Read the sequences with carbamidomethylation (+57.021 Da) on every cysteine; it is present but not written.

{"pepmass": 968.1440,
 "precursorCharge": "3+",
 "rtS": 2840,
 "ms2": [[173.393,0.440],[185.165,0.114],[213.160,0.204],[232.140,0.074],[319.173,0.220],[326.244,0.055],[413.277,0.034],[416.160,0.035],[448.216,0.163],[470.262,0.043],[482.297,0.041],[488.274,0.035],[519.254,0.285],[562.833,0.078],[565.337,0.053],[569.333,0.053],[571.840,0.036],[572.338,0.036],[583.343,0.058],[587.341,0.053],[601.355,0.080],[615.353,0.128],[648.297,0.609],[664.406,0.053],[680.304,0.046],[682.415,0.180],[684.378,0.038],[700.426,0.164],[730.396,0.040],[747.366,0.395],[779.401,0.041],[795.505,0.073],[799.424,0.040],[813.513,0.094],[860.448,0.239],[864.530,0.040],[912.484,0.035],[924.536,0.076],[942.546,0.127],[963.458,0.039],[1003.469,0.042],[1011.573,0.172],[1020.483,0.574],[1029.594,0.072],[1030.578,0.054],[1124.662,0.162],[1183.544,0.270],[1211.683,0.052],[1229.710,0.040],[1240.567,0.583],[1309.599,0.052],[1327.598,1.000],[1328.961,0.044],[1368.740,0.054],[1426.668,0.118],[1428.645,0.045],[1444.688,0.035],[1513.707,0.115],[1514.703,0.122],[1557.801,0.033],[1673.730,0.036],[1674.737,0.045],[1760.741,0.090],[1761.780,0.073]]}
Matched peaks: a2 185.165 | b2 213.160 | y2 232.140 | y3 319.173 | b3 326.244 | b4 413.277 | y4 448.216 | b5-H2O 482.297 | y5 519.254 | b6-H2O 583.343 | b6 601.355 | y6 648.297 | b7-H2O 682.415 | b7 700.426 | y7 747.366 | b8-H2O 795.505 | b8 813.513 | y8 860.448 | b9-H2O 924.536 | b9 942.546 | b10-H2O 1011.573 | y9 1020.483 | b10 1029.594 | b11-H2O 1124.662 | y10 1183.544 | b12-H2O 1211.683 | b12 1229.710 | y11 1240.567 | y12-H2O 1309.599 | y12 1327.598 | y13 1426.668 | y14 1513.707 | y14 isotope 1514.703 | y15 1673.730 | y15 isotope 1674.737
Call: IVLSSTVLESISCSVSGYCLVEAESGR
Reliability: near certain, 99%
Modified residues: only the fixed ones
Mass error: +0.1 ppm
Explained intensity: 79%
From protein: Outer membrane protein assembly factor BamB (FEAC_29150, A0A0D8FPZ5)
Protein positions: 57-83
Organism: Ferrimicrobium acidiphilum

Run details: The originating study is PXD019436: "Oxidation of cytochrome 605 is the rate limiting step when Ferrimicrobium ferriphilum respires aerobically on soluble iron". Sample source (organism): Ferrimicrobium acidiphilum DSM 19497. Conditions of this sample: run type: fraction series; strain: DSM 19497; material: cells; fraction: basic reverse phase fraction 05. Peptides were generated by digestion with trypsin. Measured on Orbitrap Fusion (HCD).